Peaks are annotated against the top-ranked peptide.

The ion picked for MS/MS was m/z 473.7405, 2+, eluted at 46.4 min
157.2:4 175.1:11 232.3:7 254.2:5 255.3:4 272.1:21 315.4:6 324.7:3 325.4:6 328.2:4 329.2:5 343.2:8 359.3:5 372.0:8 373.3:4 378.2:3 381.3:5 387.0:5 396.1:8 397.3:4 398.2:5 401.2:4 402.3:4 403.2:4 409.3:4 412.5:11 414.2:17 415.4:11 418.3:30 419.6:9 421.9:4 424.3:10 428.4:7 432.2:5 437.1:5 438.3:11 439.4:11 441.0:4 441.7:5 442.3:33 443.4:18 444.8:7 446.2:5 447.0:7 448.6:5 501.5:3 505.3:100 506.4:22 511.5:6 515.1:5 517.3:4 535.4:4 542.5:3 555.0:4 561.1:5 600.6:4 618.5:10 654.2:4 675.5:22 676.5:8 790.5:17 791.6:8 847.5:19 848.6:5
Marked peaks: 505.3 -> y4, 442.3 -> b5, 418.3 -> y3, 675.5 -> y6, 506.4 -> y4 isotope, 272.1 -> b3, 847.5 -> y8, 790.5 -> y7, 175.1 -> y1, 424.3 -> b5-H2O or y8++, 618.5 -> y5, 676.5 -> y6 isotope, 791.6 -> y7 isotope, 232.3 -> y2, 254.2 -> b3-H2O, 848.6 -> y8 isotope, 329.2 -> b4, 401.2 -> y3-NH3
Best candidate: VGDGLSWGR (0.99)
Elemental formula: C41H63N13O13 | Theoretical neutral mass: 945.4668 Da | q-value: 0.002 | Protein match: Vitelline membrane outer layer protein 1 (VMO1, P41366) | Species: Gallus gallus | Cleavage: one end was not made by the enzyme

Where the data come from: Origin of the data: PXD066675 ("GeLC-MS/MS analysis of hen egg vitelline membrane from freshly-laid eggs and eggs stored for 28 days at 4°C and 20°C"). The sample analysed here came from Gallus gallus. Recorded for this sample: strain: Lohmann Tradition laying hens; material: egg vitelline membrane; time: 28 days storage; treatment: storage at 4 °C. For digestion, trypsin was used. Instrument | LTQ Orbitrap Velos. Fragments were measured at unit resolution, so match them within 0.5 m/z.